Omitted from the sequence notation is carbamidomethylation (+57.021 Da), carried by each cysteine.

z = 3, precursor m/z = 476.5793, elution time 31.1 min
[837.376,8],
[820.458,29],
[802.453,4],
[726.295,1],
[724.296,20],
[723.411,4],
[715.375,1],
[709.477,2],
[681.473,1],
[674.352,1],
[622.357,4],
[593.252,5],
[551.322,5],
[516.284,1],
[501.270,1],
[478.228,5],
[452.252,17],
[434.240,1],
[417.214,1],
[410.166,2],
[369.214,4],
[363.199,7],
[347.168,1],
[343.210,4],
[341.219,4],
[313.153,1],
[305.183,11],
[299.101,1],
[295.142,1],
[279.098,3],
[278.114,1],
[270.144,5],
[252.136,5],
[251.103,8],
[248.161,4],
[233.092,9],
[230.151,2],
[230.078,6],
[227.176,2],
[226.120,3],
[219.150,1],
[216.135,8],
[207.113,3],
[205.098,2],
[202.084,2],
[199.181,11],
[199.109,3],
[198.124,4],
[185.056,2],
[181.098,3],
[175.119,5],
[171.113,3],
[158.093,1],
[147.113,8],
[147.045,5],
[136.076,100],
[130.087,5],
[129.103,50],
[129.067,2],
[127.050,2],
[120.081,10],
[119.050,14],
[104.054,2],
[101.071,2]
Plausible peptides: {"YDNSKPTAVFGTK": "99%"}
PTMs: none
Error: +4.8 ppm
Share of listed intensity explained: 70%
Cleavages seen: 9 of 12
Observed mass: 1426.716 Da
Residues whose order the peaks leave open: Y1-D2, N3-K5
Assignments: 120.081 is immonium F, 129.103 is y1-18, 130.087 is y1-17, 136.076 is immonium Y, 147.113 is y1, 171.113 is internal-AV, 181.098 is internal-PT-18, 198.124 is internal-SK-18, 199.109 is internal-PT, 202.084 is internal-NS, 205.098 is internal-FG, 216.135 is internal-SK, 230.078 is internal-DN, 230.151 is y2-18, 248.161 is y2, 251.103 is a2, 252.136 is internal-PTA-18, 270.144 is internal-PTA, 279.098 is b2, 305.183 is y3, 369.214 is internal-PTAV, 434.240 is y4-18, 452.252 is y4, 516.284 is internal-PTAVF, 551.322 is y5, 622.357 is y6, 723.411 is y7, 802.453 is y8-18, 820.458 is y8
Probable co-eluting peptide: ILMDDTSR, 2+, precursor 475.74. Ions: 175.119 is y1, 227.176 is b2, 363.199 is y3, 478.228 is y4, 593.252 is y5, 724.296 is y6, 837.376 is y7

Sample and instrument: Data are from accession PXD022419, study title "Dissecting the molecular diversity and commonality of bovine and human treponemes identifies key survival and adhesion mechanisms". Sample conditions: organism: Treponema sp. T19; material: cell pellet. Enzyme used for proteolysis: trypsin. Acquired on Q Exactive.